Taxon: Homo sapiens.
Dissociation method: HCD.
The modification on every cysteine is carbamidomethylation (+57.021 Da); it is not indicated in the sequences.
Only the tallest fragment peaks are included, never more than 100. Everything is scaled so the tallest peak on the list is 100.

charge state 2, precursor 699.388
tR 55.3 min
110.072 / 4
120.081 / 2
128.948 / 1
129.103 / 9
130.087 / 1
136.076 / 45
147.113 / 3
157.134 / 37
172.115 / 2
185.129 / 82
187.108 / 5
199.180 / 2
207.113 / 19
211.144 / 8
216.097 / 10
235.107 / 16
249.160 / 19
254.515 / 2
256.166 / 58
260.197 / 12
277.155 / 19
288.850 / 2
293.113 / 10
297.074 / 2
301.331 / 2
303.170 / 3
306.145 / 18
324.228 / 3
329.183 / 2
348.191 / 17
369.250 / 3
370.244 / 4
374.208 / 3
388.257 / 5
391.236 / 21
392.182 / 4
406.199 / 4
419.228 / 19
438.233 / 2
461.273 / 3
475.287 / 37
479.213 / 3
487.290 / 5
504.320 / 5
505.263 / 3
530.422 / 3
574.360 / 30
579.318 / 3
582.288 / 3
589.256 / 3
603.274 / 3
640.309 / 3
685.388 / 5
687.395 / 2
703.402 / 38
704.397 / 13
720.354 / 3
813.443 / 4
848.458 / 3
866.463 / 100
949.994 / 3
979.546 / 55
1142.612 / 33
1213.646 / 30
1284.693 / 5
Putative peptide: LAAYLYEVSQLK [99%]
Chemical formula: C66H104N14O19
Explained intensity: 89%
Bonds covered: 11 of 11
Measured neutral mass: 1396.761 Da
Annotated peaks: y(1) at 147.113, y(2) at 260.197, y(3) at 388.257, y(4) at 475.287, y(5) at 574.360, y(6) at 703.402, y(7) at 866.463, y(8) at 979.546, y(9) at 1142.612, y(10) at 1213.646, y(11) at 1284.693, b(2) at 185.129, b(3) at 256.166, b(4) at 419.228, y(1)-H2O at 129.103, y(1)-NH3 at 130.087, y(3)-H2O at 370.244, y(6)-H2O at 685.388, y(7)-H2O at 848.458, a(2) at 157.134, a(4) at 391.236, int(VS) at 187.108, int(AY-CO) at 207.113, int(SQ) at 216.097, int(AY) at 235.107, int(YL-CO) at 249.160, int(YL) at 277.155, int(YE) at 293.113, int(AAY) at 306.145, int(SQL) at 329.183, int(AYL) at 348.191, int(YEV) at 392.182, int(LYE) at 406.199, int(YEVS) at 479.213, int(LYEV) at 505.263, Y immonium at 136.076